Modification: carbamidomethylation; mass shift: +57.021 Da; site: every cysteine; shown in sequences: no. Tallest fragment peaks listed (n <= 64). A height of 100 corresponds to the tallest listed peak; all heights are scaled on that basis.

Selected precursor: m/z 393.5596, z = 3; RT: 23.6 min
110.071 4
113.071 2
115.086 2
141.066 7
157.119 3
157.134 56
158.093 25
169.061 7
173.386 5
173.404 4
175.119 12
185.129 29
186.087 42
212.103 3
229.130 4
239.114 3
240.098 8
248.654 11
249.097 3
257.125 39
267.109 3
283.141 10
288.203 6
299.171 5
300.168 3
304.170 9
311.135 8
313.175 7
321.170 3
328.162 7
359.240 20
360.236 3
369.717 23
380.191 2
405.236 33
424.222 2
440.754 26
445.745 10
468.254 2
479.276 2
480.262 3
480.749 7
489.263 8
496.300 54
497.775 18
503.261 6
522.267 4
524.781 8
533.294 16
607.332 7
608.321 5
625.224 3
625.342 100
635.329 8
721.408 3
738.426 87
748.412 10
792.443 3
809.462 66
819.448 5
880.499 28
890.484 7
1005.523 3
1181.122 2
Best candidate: LANAAIEHALR
Assignment confidence: confident, 99%
Close rivals: n/a
Precursor mass error: +0.2 ppm
Cleavages seen: 10 of 10
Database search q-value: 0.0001
Protein's organism: Ferrimicrobium acidiphilum
Precursor neutral mass: 1177.657 Da
Order not fixed by the main ion series: none
Fragment ions:
110.071 4 imm. H
113.071 2 none
115.086 2 none
141.066 7 none
157.119 3 none
157.134 56 a2
158.093 25 y1-NH3
169.061 7 none
173.386 5 none
173.404 4 none
175.119 12 y1
185.129 29 b2
186.087 42 AN internal
212.103 3 none
229.130 4 none
239.114 3 EH-CO internal
240.098 8 none
248.654 11 y4^2+
249.097 3 EH-H2O internal
257.125 39 ANA internal
267.109 3 EH internal
283.141 10 none
288.203 6 y2
299.171 5 b3
300.168 3 none
304.170 9 y5-H2O^2+
311.135 8 none
313.175 7 y5^2+
321.170 3 none
328.162 7 ANAA internal
359.240 20 y3
360.236 3 none
369.717 23 y6^2+
380.191 2 IEH internal
405.236 33 y7^2+
424.222 2 b5-NH3
440.754 26 y8^2+
445.745 10 none
468.254 2 none
479.276 2 y4-NH3
480.262 3 none
480.749 7 none
489.263 8 y9-NH3^2+
496.300 54 y4
497.775 18 y9^2+
503.261 6 none
522.267 4 none
524.781 8 y10-NH3^2+
533.294 16 y10^2+
607.332 7 y5-H2O
608.321 5 y5-NH3
625.224 3 none
625.342 100 y5
635.329 8 none
721.408 3 none
738.426 87 y6
748.412 10 none
792.443 3 y7-NH3
809.462 66 y7
819.448 5 none
880.499 28 y8
890.484 7 none
1005.523 3 none
1181.122 2 none

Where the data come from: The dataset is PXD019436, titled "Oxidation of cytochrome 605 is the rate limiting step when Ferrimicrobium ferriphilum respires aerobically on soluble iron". Origin (species): Ferrimicrobium acidiphilum DSM 19497. Sample details: run type: fraction series; strain: DSM 19497; material: cells; fraction: basic reverse phase fraction 10. The digesting enzyme was trypsin. Fragment spectra were generated by HCD and measured on Orbitrap Fusion.